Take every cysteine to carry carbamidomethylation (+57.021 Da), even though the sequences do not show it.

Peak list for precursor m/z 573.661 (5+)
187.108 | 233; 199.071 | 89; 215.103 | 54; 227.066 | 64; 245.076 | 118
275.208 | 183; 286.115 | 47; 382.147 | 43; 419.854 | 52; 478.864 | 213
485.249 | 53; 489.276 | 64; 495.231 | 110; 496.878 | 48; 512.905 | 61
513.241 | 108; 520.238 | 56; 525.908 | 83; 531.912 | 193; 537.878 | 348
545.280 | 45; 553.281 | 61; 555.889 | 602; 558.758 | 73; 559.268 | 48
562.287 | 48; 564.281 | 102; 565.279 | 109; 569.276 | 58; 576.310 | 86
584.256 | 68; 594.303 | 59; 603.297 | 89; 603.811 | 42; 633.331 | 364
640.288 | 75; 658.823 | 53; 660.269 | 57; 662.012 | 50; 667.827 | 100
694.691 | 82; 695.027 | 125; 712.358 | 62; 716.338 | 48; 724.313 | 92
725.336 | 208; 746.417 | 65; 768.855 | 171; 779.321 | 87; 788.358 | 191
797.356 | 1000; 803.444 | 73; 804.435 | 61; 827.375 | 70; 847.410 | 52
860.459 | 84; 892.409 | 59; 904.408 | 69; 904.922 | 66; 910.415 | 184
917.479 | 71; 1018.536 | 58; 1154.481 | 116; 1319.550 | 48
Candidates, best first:
* ESEDKPEIEDVGSDEEEEKKDGDKK, probability 90%
PTMs: none | Chemical formula: C116H186N30O54 | Intensity explained: 47% | Bond coverage: 8 of 24 | Protein match: Heat shock protein HSP 90-alpha (HSP90AA1, P07900) | Residues: 251-275 | Observed mass: 2863.269 Da
Fragment ions:
  797.356 y14(2+)
  187.108 y3-NH3(2+)
  725.336 y12(2+)
  531.912 y14(3+)
  788.358 y14-H2O(2+)
  910.415 b8-H2O
  275.208 y2
  768.855 y13(2+)
  245.076 int. ED
  1154.481 b10-H2O
  513.241 y13(3+) isotope
  667.827 y11(2+)
  603.297 y10(2+)
  199.071 b2-H2O
  904.408 y16(2+)
  584.256 int. PEIED
  227.066 int. ED-H2O
  512.905 y13(3+)
  594.303 y10-H2O(2+)
  520.238 b9-H2O(2+)
  215.103 int. DV
  658.823 y11-H2O(2+)
  562.287 y5
  716.338 y12-H2O(2+)

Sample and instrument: Organism: Homo sapiens. Recorded for this sample: material: exosomes (extracellular vesicles) from AML blasts; clinical group: acute myeloid leukemia; method: LC-MS/MS, Q Exactive. Enzymatic digestion was performed using trypsin. How were the ions fragmented? By HCD.